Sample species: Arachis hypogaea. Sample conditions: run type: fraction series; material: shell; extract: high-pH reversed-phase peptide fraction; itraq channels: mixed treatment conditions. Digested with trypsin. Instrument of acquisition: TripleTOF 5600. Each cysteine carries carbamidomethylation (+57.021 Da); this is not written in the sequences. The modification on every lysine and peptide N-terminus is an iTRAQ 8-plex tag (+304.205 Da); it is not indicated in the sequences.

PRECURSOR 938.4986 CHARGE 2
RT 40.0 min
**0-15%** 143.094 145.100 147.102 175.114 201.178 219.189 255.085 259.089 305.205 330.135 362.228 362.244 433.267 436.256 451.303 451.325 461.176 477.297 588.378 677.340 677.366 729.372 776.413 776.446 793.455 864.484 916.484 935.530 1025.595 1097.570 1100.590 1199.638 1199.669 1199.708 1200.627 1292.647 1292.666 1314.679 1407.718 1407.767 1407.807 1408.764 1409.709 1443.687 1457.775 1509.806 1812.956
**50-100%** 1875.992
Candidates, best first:
1. GAEDVYGTFNVLMR (90%)
Calculated monoisotopic mass: 1874.9503 Da; Mass error: +17.2 ppm; Explained intensity: 9%; Bonds covered: 4 of 13; Measured neutral mass: 1874.983 Da; Stretches of unproven order: E3-D4, Y6-R14
Interpreted peaks:
677.340 b4
776.413 b5
362.228 b1
433.267 b2
1199.638 y10
1443.687 y12